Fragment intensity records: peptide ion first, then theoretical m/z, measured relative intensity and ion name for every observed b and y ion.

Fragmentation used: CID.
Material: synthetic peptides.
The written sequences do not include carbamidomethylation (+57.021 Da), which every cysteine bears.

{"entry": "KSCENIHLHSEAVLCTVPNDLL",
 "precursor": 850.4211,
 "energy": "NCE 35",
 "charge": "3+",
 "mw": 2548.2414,
 "mz_values": [989.977, 571.309, 1153.039, 809.904, 753.362, 889.919, 940.443, 1095.525, 931.455, 670.377, 1044.539, 1211.080, 1209.581, 784.393, 771.425, 703.828, 966.006, 732.334, 1143.608, 1023.028, 1038.504, 668.309, 310.129, 474.256, 1119.536, 560.272, 869.393, 1214.645, 909.464, 1343.688, 505.208, 619.250, 435.200, 1087.549, 1430.720, 1206.568, 360.213, 1335.611, 1505.717, 1406.648, 376.165, 1167.564, 245.186, 1680.863],
 "intensity_values": [100, 28, 9, 9, 8, 5, 5, 4, 4, 3, 3, 2, 2, 2, 2, 1, 1, 1, 1, 1, 1, 1, 1, 1, 1, 1, 1, 1, 1, 1, 1, 1, 1, 1, 1, 1, 1, 1, 1, 1, 1, 1, 1, 1],
 "ion": ["b17++", "y5", "b20++", "b14++", "b13++", "b15++", "b16++", "b19++", "y8", "y6", "y9", "y21++", "b21++", "y14++", "y7", "b12++", "y17++", "b6", "y10", "y18++", "b18++", "b11++", "b5++", "y4", "b9", "b9++", "b7", "y11", "y16++", "y12", "b4", "b5", "b7++", "y19++", "y13", "b10", "y3", "b11", "b13", "b12", "b3", "y20++", "y2", "y15"]}

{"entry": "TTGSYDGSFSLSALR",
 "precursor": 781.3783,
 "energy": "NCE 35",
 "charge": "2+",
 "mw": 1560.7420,
 "mz_values": [1052.537, 937.510, 646.388, 680.331, 446.272, 880.489, 1215.600, 793.457, 608.304, 1359.654, 625.246, 559.356, 730.854, 651.820, 359.240, 1302.632, 682.268, 510.219, 1116.484, 769.300, 916.368, 1387.638, 288.203, 347.156, 526.772, 1003.400, 469.259, 1203.516, 1274.554, 260.124, 397.232],
 "intensity_values": [100, 40, 39, 38, 34, 31, 29, 26, 18, 16, 15, 14, 10, 10, 9, 8, 8, 8, 7, 6, 6, 6, 5, 4, 4, 4, 3, 3, 2, 1, 1],
 "ion": ["y10", "y9", "y6", "y13++", "y4", "y8", "y11", "y7", "y11++", "y13", "b6", "y5", "y14++", "y12++", "y3", "y12", "b7", "b5", "b11", "b8", "b9", "b14", "y2", "b4", "y10++", "b10", "y9++", "b12", "b13", "b3", "y7++"]}

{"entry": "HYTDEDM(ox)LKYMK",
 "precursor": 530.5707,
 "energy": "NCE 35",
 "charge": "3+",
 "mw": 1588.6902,
 "mz_values": [645.291, 646.247, 726.823, 415.219, 511.200, 472.733, 517.204, 301.130, 722.300, 441.217, 761.274, 656.779, 682.396, 569.312, 537.254, 454.658, 1021.393, 908.309, 594.767, 402.177, 278.153, 829.431, 285.159, 381.140, 1149.488, 341.701, 575.248, 944.458, 259.106, 323.627, 1073.501, 1188.527, 221.112],
 "intensity_values": [100, 41, 40, 32, 28, 24, 20, 18, 18, 17, 13, 9, 8, 7, 6, 6, 5, 5, 3, 3, 3, 3, 2, 2, 2, 2, 2, 2, 1, 1, 1, 1, 1],
 "ion": ["y10++", "b5", "y11++", "y6++", "b8++", "y7++", "b4", "b2", "b11++", "y3", "b6", "b10++", "y5", "y4", "y8++", "b7++", "b8", "b7", "y9++", "b3", "y2", "y6", "y4++", "b6++", "b9", "y5++", "b9++", "y7", "b4++", "b5++", "y8", "y9", "y3++"]}

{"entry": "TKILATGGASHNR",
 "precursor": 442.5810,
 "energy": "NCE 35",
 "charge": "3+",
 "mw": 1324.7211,
 "mz_values": [548.797, 492.254, 230.150, 435.712, 400.194, 343.216, 343.234, 426.221, 513.253, 349.670, 698.333, 870.418, 456.318, 799.381, 289.162, 641.311, 257.130, 213.614, 584.290, 527.355, 321.159, 612.844, 292.649, 628.403, 742.446, 813.483, 407.245, 519.291, 175.119, 576.312, 685.424, 371.727, 314.705, 900.515, 145.085, 264.181, 172.121, 983.502],
 "intensity_values": [100, 44, 23, 21, 16, 14, 14, 11, 9, 8, 7, 5, 5, 4, 4, 3, 3, 3, 2, 2, 2, 2, 2, 1, 1, 1, 1, 1, 1, 1, 1, 1, 1, 1, 1, 1, 1, 1],
 "ion": ["y11++", "y10++", "b2", "y9++", "y8++", "b7++", "b3", "y3", "y4", "y7++", "y7", "y9", "b4", "y8", "y2", "y6", "y4++", "y3++", "y5", "b5", "y6++", "y12++", "y5++", "b6", "b8", "b9", "b9++", "b11++", "y1", "b12++", "b7", "b8++", "b6++", "b10", "y2++", "b5++", "b3++", "y10"]}

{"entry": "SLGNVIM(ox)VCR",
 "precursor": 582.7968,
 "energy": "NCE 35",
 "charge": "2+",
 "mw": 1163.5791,
 "mz_values": [694.337, 482.739, 454.228, 471.256, 964.470, 793.406, 335.150, 434.218, 372.188, 830.444, 201.123, 907.449, 539.281, 731.376, 990.475, 175.119, 258.145, 397.207, 347.672, 1077.554, 584.340],
 "intensity_values": [100, 30, 27, 27, 27, 17, 16, 16, 6, 6, 6, 5, 4, 4, 4, 2, 2, 2, 1, 1, 1],
 "ion": ["y5", "y8++", "y7++", "b5", "y8", "y6", "y2", "y3", "b4", "b8", "b2", "y7", "y9++", "b7", "b9", "y1", "b3", "y6++", "y5++", "y9", "b6"]}